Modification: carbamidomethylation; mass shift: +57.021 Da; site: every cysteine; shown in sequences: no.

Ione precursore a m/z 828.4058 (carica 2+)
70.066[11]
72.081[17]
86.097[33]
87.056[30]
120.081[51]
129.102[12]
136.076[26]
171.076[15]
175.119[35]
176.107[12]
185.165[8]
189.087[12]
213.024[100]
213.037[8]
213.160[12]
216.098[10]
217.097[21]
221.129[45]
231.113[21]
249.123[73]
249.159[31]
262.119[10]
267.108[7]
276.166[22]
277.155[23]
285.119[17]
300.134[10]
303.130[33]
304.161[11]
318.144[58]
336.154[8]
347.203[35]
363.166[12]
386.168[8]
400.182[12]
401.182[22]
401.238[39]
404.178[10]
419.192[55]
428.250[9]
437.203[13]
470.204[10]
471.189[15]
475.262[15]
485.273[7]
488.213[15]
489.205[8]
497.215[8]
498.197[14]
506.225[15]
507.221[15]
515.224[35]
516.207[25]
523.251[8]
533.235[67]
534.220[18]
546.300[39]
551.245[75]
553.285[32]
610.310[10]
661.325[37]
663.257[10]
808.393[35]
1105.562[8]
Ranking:
1) FTSTNPSLFDAQATR (confident)
Modifications: none | Molecular formula: C72H110N20O25 | Precursor mass error: +1.2 ppm | Intensity explained: 63% | Bonds covered: 11 of 14 | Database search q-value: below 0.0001 | Residues the ladder does not order: F1-T2, P6-L8
Assigned peaks:
70.066[11] <imm P>
72.081[17] <n/a>
86.097[33] <imm L/I>
87.056[30] <imm N>
120.081[51] <imm F>
129.102[12] <n/a>
136.076[26] <n/a>
171.076[15] <int. TS-H2O>
175.119[35] <y1>
176.107[12] <n/a>
185.165[8] <n/a>
189.087[12] <int. TS>
213.024[100] <n/a>
213.037[8] <n/a>
213.160[12] <n/a>
216.098[10] <int. TN>
217.097[21] <n/a>
221.129[45] <a2>
231.113[21] <b2-H2O>
249.123[73] <b2>
249.159[31] <n/a>
262.119[10] <n/a>
267.108[7] <n/a>
276.166[22] <y2>
277.155[23] <n/a>
285.119[17] <int. STN-H2O>
300.134[10] <n/a>
303.130[33] <int. STN>
304.161[11] <n/a>
318.144[58] <b3-H2O>
336.154[8] <b3>
347.203[35] <y3>
363.166[12] <n/a>
386.168[8] <int. DAQA>
400.182[12] <int. STNP>
401.182[22] <n/a>
401.238[39] <n/a>
404.178[10] <int. TSTN>
419.192[55] <b4-H2O>
428.250[9] <n/a>
437.203[13] <b4>
470.204[10] <n/a>
471.189[15] <n/a>
475.262[15] <y4>
485.273[7] <n/a>
488.213[15] <n/a>
489.205[8] <n/a>
497.215[8] <n/a>
498.197[14] <n/a>
506.225[15] <n/a>
507.221[15] <n/a>
515.224[35] <n/a>
516.207[25] <n/a>
523.251[8] <a5>
533.235[67] <b5-H2O>
534.220[18] <b5-NH3>
546.300[39] <y5>
551.245[75] <b5>
553.285[32] <y10 2+>
610.310[10] <y11 2+>
661.325[37] <y6>
663.257[10] <n/a>
808.393[35] <y7>
1105.562[8] <y10>

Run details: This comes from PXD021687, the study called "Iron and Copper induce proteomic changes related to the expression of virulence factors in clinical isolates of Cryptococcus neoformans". The analysed material came from Cryptococcus neoformans VNI. The sample: strain: clinical isolate 2807 (VNI); material: cytoplasmic protein extract of yeast cells; medium: minimal medium. Peptides were generated by digestion with trypsin. The measurements were made on Q Exactive HF.